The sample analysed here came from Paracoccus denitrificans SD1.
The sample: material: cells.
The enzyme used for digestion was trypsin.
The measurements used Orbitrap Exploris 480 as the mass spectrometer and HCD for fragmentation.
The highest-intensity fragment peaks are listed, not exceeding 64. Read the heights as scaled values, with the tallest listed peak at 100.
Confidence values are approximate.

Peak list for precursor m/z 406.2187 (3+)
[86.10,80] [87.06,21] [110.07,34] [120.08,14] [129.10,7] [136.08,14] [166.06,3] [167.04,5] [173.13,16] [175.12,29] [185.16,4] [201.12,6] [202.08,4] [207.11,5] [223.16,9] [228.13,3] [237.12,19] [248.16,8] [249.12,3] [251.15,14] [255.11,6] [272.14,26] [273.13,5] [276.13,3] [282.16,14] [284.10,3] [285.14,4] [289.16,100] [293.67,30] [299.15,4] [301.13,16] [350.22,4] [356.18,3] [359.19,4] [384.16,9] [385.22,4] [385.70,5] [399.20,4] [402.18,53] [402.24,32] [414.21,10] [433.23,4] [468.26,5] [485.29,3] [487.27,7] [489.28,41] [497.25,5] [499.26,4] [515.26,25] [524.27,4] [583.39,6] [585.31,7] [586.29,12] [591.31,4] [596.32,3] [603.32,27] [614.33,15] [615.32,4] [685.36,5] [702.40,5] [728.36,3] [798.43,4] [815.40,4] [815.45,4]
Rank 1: TYHLVNSINR, 0.99
Formula: C53H85N17O16 | Calculated monoisotopic mass: 1215.6360 Da | Bonds covered: 7 of 9 | Protein: Transcription termination/antitermination protein NusG (nusG, A1B010) | Residues: 75-84 | Observed mass: 1215.634 Da | Order taken from the database: T1-H3
Annotation: 86.10 [immonium L/I], 87.06 [immonium N], 110.07 [immonium H], 136.08 [immonium Y], 173.13 [internal-SI-CO], 175.12 [y1+], 201.12 [internal-SI], 202.08 [internal-NS], 223.16 [internal-HL-CO], 228.13 [internal-IN], 237.12 [a2+], 251.15 [internal-HL], 272.14 [y2-NH3+], 273.13 [internal-YH-CO], 289.16 [y2+], 301.13 [internal-YH], 350.22 [internal-HLV], 356.18 [b6-NH3++], 384.16 [b3-H2O+], 385.22 [y3-NH3+], 399.20 [b7-H2O++], 402.18 [b3+], 402.24 [y3+], 414.21 [internal-YHL], 468.26 [y8-NH3++], 487.27 [a4+], 489.28 [y4+], 497.25 [b4-H2O+], 515.26 [b4+], 585.31 [y5-H2O+], 586.29 [y5-NH3+], 596.32 [b5-H2O+], 603.32 [y5+], 614.33 [b5+], 685.36 [y6-NH3+], 702.40 [y6+], 815.40 [b7+]